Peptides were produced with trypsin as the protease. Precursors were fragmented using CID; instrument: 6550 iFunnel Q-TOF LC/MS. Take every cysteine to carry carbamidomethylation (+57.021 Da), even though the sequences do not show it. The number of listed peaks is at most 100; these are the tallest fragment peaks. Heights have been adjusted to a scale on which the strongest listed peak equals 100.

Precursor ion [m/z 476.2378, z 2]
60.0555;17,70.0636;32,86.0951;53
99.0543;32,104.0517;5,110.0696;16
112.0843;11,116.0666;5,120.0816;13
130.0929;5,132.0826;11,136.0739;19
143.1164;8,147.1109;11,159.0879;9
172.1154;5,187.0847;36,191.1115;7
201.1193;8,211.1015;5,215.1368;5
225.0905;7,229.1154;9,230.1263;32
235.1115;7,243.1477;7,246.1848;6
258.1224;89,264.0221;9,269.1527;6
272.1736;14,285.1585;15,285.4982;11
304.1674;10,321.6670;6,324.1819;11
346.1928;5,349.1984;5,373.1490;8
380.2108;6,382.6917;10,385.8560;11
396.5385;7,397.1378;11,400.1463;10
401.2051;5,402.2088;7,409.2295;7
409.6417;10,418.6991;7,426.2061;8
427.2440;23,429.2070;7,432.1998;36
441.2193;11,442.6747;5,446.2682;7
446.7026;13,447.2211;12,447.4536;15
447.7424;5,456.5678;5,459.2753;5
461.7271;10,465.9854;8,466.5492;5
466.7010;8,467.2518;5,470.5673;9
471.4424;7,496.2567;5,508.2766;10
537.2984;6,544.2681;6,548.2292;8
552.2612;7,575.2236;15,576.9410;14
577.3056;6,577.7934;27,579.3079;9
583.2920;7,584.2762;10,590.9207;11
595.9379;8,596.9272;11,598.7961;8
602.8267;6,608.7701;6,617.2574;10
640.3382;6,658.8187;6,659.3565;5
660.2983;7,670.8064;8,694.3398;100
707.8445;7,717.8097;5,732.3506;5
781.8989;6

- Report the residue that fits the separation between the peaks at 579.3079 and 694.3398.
  Subtraction gives 115.0319, which matches the residue mass of aspartate (D) (115.0269).

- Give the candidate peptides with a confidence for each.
  #1 AWDADFVK (confidence 0.90)

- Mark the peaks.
  147.11: y1 +K; 246.18: y2 +V; 508.28: y4 +DF; 579.31: y5 +A; 694.34: y6 +D; 258.12: b2 +AW; 373.15: b3 +D; 432.20: y7-NH3++; 230.13: a2; 120.08: imm F

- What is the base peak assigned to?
  Ion: y6. m/z: 694.3398. Corresponds to the last 6 residues (DADFVK), charge 1+.

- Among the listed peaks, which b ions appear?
  b2 and b3.